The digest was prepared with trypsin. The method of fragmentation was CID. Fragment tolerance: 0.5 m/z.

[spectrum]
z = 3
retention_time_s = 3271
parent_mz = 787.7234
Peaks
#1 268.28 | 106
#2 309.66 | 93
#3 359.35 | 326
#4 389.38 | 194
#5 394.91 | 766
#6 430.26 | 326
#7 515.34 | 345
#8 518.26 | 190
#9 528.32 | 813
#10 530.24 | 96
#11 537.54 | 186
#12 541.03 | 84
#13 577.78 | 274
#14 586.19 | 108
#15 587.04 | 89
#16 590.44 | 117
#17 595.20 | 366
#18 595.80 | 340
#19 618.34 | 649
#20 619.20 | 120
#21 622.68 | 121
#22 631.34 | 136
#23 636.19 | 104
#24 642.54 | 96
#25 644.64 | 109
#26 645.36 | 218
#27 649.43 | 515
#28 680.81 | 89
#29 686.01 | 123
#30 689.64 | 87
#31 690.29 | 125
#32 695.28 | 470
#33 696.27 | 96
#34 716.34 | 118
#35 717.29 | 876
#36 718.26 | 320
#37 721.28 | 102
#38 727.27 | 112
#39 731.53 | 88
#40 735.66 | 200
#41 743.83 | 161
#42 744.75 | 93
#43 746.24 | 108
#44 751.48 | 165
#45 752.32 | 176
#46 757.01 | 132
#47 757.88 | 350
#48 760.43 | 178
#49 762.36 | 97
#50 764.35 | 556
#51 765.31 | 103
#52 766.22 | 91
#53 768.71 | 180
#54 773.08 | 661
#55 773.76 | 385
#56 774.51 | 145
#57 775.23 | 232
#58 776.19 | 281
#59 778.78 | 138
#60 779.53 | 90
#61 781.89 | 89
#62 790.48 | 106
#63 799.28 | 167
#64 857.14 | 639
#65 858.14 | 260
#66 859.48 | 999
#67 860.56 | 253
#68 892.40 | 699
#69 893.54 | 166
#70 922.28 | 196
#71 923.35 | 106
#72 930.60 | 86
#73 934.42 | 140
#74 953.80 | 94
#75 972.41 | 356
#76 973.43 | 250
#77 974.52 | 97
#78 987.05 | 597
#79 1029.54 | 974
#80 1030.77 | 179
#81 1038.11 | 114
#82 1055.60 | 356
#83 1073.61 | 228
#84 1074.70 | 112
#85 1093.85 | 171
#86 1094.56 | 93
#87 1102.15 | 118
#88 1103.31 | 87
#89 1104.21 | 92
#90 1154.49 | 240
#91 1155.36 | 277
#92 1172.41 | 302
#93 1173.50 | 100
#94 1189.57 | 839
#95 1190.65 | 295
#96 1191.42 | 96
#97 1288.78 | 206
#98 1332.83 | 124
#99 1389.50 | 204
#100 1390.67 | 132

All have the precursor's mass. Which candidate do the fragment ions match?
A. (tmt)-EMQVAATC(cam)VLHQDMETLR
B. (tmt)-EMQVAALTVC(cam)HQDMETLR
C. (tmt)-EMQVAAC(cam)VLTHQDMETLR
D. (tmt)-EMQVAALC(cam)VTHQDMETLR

B, namely (tmt)-EMQVAALTVC(cam)HQDMETLR. How many b and y ions match? 19 for A, 28 for B, 20 for C and 22 for D.

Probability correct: 99%
Matched peaks: y(3)+ 389.38, y(4)+ 518.26, y(5)+ 649.43, y(6)+ 764.35, y(7)+ 892.40, y(8)+ 1029.54, y(8)++ 515.34, y(9)+ 1189.57, y(9)++ 595.20, y(11)++ 695.28, b(3)+ 618.34, b(4)+ 717.29, b(6)+ 859.48, b(8)+ 1073.61, b(11)++ 735.66, b(13)++ 857.14, b(15)++ 987.05, y(5)-H2O+ 631.34, b(8)-H2O+ 1055.60, a(5)+ 760.43, b(1)+ or b(4)++ 359.35, y(10)+++ or b(6)++ 430.26, parent-H2O+++ 781.89, b(3)+ isotope 619.20, b(4)+ isotope 718.26, y(6)+ isotope 765.31, b(6)+ isotope 860.56, y(7)+ isotope 893.54, b(8)+ isotope 1074.70, y(9)+ isotope 1190.65